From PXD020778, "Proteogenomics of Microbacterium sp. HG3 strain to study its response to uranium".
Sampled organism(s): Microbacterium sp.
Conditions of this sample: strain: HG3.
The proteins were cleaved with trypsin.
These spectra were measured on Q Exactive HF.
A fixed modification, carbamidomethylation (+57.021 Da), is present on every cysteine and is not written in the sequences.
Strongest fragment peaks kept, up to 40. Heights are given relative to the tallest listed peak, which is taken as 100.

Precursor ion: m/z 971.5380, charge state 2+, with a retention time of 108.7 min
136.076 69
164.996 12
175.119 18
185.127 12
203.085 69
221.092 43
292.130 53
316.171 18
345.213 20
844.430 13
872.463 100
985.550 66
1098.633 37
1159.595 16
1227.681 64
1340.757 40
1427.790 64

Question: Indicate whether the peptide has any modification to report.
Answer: No, none to report.

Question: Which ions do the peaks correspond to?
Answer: y1 at 175.119 | y7 at 872.463 | y8 at 985.550 | y9 at 1098.633 | y10 at 1227.681 | y11 at 1340.757 | y12 at 1427.790 | b2 at 203.085 | b3 at 316.171 | b8 at 844.430 | LA internal at 185.127

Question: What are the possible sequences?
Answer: {"AMLAQSLEILPIECVVR": "very likely"}